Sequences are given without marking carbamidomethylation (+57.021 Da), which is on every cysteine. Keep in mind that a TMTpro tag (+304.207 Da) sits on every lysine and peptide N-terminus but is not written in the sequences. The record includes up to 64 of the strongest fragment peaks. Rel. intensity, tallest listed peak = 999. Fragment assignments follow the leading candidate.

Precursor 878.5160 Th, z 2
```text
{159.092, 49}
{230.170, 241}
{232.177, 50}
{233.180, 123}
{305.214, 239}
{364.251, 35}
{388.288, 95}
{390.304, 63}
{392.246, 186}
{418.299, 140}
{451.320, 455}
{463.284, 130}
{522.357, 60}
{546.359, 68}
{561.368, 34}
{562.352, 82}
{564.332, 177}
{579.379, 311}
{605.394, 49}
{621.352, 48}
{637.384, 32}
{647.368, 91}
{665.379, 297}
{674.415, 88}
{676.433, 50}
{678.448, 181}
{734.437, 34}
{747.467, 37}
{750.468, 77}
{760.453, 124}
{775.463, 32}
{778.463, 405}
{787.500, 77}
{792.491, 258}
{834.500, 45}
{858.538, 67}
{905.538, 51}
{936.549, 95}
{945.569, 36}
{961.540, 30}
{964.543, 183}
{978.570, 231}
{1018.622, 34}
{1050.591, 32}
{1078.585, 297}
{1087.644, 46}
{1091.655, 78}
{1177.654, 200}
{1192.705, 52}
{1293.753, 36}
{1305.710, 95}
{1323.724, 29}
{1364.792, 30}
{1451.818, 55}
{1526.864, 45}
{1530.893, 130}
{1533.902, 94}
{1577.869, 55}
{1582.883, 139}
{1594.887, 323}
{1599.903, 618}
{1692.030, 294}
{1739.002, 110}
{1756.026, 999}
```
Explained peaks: 451.320 = y1 +K, 522.357 = y2 +A, 418.299 = b1 +I, 546.359 = b2 +Q, 674.415 = b3 +Q, 787.500 = b4 +L, 858.538 = b5 +A, 945.569 = b6 +S, 1087.644 = b8 +AA, 1305.710 = b10 +M[+15.9949]A, 605.394 = y3-CH4SO, 676.433 = y4-CH4SO, 747.467 = y5-CH4SO, 834.500 = y6-CH4SO, 905.538 = y7-CH4SO, 1018.622 = y8-CH4SO, 390.304 = a1, 1756.026 = p, 305.214 = intact tag
Interpretation: IQQLASAAM[+15.9949]AK
Estimated probability: 90%
Mods: oxidation on M9
Chemical formula: C64[13C]14H136N16[15N]4O22S
Theoretical neutral mass: 1755.0210 Da
Cleavages seen: 9 of 10
Protein match: ADP-ribosylation factor GTPase-activating protein 2 (ARFGAP2, A0A9F2R4D3)
Position in protein: 118-128
Organism: Python bivittatus
Measured neutral mass: 1755.017 Da
Order not shown by the fragments: none

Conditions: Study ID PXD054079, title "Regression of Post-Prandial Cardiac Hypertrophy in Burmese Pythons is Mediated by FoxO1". Origin (species): Python bivittatus. Experimental condition: material: heart ventricle tissue; mixed: pooled feeding timepoints (TMT multiplex). The digest was prepared with trypsin. The instrument in this experiment was Q Exactive HF-X. Fragment m/z values are singly charged equivalents where a charge could be assigned, and as recorded otherwise.